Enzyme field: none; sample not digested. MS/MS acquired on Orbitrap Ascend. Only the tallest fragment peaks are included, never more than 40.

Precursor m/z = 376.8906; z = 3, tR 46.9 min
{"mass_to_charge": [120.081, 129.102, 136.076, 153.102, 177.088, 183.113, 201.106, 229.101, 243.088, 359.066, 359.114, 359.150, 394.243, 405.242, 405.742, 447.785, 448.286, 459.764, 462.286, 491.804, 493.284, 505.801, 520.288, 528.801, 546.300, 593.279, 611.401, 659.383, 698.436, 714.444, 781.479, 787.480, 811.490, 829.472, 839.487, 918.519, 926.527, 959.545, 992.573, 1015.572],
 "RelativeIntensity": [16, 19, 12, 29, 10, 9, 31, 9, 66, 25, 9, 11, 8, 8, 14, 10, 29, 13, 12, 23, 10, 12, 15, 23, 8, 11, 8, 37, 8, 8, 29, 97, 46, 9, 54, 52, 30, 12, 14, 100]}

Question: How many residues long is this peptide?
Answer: Number of residues: 10.

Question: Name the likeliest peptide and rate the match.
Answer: IPMKIRNVSA (confident, 99%)

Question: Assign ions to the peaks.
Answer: 177.09 y2, 546.30 y5, 659.38 y6, 787.48 y7, 394.24 y7^2, 918.52 y8, 459.76 y8^2, 1015.57 y9

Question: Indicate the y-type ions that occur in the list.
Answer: y2, y5, y6, y7, y8 and y9.

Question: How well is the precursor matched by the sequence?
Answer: Error in ppm: +1.3 (calculated m/z 376.8901).

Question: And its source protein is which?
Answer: Zinc phosphodiesterase ELAC protein 2 (ELAC2, Q9BQ52), residues 492 to 501.